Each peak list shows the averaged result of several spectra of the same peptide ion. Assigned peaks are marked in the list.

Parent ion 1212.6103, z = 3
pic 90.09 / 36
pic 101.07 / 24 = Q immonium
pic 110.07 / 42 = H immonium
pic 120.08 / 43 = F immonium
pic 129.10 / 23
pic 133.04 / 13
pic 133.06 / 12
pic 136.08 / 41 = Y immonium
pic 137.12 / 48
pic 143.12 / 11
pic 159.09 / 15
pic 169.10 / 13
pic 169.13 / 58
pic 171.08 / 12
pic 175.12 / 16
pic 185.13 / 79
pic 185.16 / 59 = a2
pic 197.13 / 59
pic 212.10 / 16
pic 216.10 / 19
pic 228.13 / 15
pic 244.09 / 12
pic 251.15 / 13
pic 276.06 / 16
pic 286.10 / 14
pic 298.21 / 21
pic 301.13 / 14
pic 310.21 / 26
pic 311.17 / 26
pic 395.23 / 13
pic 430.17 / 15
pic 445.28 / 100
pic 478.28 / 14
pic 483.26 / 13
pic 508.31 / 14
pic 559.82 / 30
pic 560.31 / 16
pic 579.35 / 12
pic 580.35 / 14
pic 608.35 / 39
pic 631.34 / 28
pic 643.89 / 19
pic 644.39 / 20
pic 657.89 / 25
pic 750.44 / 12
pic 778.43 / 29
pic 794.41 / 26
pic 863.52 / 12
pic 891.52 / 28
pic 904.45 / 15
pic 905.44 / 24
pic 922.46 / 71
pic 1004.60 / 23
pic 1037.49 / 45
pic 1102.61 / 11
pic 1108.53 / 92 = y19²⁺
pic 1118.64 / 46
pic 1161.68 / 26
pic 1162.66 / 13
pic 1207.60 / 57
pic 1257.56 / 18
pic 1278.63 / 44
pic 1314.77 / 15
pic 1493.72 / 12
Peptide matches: {"LVK[Carbamidomethyl]EYH[Carbamidomethyl]LLNPVIVDCT[Carbamidomethyl]SSQAVADQYADFLR[Carbamidomethyl]": 0.15, "LVK[Carbamidomethyl]EYHLLNPVIVDCT[Carbamidomethyl]SSQAVAD[Carbamidomethyl]QYADFLR[Carbamidomethyl]": 0.05, "LVK[Carbamidomethyl]EYHLLNPVIVDCT[Carbamidomethyl]SSQAVADQYAD[Carbamidomethyl]FLR[Carbamidomethyl]": 0.05, "LATQQSHIPAKTVEDAVKEM[Oxidation]LEHMASTLAQGER": 0.05}

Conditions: The sample material stems from Escherichia coli. Dissociation method: HCD.